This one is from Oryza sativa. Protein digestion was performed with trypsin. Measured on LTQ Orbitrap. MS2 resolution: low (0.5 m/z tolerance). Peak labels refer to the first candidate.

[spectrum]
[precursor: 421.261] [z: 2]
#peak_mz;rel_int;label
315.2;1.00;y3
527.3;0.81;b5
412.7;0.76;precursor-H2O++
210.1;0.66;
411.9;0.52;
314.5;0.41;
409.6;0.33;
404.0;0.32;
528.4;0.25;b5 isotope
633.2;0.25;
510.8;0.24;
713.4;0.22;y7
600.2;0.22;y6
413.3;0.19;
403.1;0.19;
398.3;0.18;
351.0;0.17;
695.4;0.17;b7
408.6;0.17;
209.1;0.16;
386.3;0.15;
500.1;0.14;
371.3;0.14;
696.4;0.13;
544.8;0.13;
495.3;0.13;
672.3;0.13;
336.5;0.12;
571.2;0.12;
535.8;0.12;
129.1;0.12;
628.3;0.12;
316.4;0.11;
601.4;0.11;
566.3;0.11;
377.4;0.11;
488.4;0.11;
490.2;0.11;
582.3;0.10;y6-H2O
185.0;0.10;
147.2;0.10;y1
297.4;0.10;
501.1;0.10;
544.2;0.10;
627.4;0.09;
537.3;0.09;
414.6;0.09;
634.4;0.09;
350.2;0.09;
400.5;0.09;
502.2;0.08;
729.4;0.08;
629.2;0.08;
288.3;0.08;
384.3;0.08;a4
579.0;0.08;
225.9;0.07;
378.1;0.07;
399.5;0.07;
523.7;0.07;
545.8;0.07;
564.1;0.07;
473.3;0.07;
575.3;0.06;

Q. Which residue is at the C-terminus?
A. K = lysine.

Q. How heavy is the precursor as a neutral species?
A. Applying (m/z − 1.00728) × 2 yields 840.507 Da.

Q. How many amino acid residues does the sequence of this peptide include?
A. 8 amino acid residues.

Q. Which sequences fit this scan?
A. KLGLDPAK
Probability correct: 0.95